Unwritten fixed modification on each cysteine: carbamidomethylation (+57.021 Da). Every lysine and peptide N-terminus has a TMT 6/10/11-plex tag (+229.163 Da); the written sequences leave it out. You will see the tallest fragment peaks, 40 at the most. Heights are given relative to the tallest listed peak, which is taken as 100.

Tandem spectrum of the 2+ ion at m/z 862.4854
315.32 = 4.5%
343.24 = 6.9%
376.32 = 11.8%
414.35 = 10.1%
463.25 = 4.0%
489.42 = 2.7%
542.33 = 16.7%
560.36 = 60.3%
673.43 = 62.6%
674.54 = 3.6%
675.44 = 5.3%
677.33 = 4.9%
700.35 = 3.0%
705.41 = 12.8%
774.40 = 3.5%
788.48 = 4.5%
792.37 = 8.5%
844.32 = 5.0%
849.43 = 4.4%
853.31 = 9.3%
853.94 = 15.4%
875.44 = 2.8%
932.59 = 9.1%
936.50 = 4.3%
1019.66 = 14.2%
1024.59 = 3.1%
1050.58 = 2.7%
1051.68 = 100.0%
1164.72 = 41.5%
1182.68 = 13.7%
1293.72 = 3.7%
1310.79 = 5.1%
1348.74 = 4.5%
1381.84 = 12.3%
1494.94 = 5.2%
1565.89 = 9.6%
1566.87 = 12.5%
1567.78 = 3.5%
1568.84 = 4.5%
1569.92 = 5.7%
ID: LAQYSGSDIPSK (high)
Modifications: only the fixed ones; Elemental formula: C71[13C]8H128N16[15N]2O24; Share of listed intensity explained: 85%; Backbone bonds with an ion: 11 of 11; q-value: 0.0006; Source protein: CUB domain-containing protein (PAPYR_2876, A0ABQ8UPA6); Protein's organism: Paratrimastix pyriformis; Order not fixed by the main ion series: none
Assignments:
  1051.68 b8
  673.43 y4
  560.36 y3
  1164.72 b9
  542.33 b3
  1019.66 y8
  1182.68 y9
  705.41 b4
  1381.84 y11
  376.32 y1
  414.35 b2
  853.31 prec-H2O^2+
  932.59 y7
  792.37 b5
  343.24 b1
  1310.79 y10
  677.33 a4
  315.32 a1
  788.48 y5
  1348.74 b11
  849.43 b6
  936.50 b7
  463.25 y2
  1293.72 y10-NH3
  674.54 y4 isotope
  774.40 b5-H2O
  875.44 y6

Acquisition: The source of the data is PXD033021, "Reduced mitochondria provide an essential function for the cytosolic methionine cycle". Source species: Paratrimastix pyriformis. The sample: material: cells; tmt channels: differential centrifugation subcellular fractions (LOPIT). Proteolysis was carried out with trypsin. MS instrument: Orbitrap Fusion | fragmentation: CID. Fragment masses are of low resolution, good to about 0.5 m/z.